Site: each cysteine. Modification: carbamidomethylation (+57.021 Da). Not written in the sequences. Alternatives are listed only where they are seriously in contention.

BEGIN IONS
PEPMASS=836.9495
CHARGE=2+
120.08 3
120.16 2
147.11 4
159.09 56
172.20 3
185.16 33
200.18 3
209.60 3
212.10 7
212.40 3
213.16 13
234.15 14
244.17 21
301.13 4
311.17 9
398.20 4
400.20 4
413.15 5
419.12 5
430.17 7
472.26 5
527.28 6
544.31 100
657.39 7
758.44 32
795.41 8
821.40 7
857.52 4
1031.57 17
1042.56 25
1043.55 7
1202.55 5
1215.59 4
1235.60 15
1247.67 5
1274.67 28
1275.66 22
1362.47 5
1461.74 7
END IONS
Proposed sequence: VIWGGESSVTLPNVSK - 99%
Modifications: none; Molecular formula: C75H121N19O24; Theoretical neutral mass: 1671.8832 Da; Share of listed intensity explained: 65%; Cleavages seen: 8 of 15; Protein match: Bifunctional glutamate/proline--tRNA ligase (LOC113498448, A0A7E5W0U1); Residues: 30-45; Organism: Trichoplusia ni
Assigned peaks: 147.11 [y1]; 159.09 [imm W]; 185.16 [a2]; 212.10 [internal PN]; 213.16 [b2]; 234.15 [y2]; 311.17 [internal PNV]; 430.17 [internal WGGE]; 527.28 [y5-NH3]; 544.31 [y5]; 657.39 [y6]; 758.44 [y7]; 1031.57 [y10]; 1274.67 [y13]

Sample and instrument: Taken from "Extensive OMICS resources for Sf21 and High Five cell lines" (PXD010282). Organisms in this study: Spodoptera frugiperda and Trichoplusia ni. Protease used: trypsin. Fragment m/z values are singly charged equivalents where a charge could be assigned, and as recorded otherwise.